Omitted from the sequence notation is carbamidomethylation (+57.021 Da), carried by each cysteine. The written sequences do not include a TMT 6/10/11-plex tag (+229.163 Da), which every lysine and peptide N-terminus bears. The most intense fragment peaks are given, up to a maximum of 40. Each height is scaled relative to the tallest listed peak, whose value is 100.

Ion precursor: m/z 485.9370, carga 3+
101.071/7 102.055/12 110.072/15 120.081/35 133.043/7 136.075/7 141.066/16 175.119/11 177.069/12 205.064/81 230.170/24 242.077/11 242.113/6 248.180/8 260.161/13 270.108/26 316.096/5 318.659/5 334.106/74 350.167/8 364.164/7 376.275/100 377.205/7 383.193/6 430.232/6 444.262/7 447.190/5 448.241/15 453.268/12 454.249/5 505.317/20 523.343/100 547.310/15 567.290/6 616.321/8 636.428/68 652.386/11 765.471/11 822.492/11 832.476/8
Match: M(+15.99)AVQEFEK
How sure: very strong, 99%
Modifications: oxidation on M1 | Elemental formula: C59[13C]8H108N12[15N]2O19S | Calculated monoisotopic mass: 1454.7845 Da | Error: +3.2 ppm | Explained intensity: 31% | Bonds covered: 6 of 7
Identified fragments: 101.071: imm Q, 102.055: imm E, 120.081: imm F, 230.170: intact tag, 376.275: y1, 377.205: b1, 430.232: b2-H2O, 448.241: b2, 505.317: y2, 547.310: b3, 652.386: y3

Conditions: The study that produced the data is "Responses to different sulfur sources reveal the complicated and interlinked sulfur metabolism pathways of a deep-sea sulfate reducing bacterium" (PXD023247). The biological material was derived from Oceanidesulfovibrio marinus. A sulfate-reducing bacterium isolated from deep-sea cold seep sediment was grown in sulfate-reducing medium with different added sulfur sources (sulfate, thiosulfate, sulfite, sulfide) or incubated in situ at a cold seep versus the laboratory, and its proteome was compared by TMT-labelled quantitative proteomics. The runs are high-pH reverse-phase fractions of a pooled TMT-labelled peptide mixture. The sample: run type: fraction series; strain: CS1; material: cells. Peptides were generated by digestion with trypsin. MS2 spectra: HCD, acquired on Q Exactive Plus.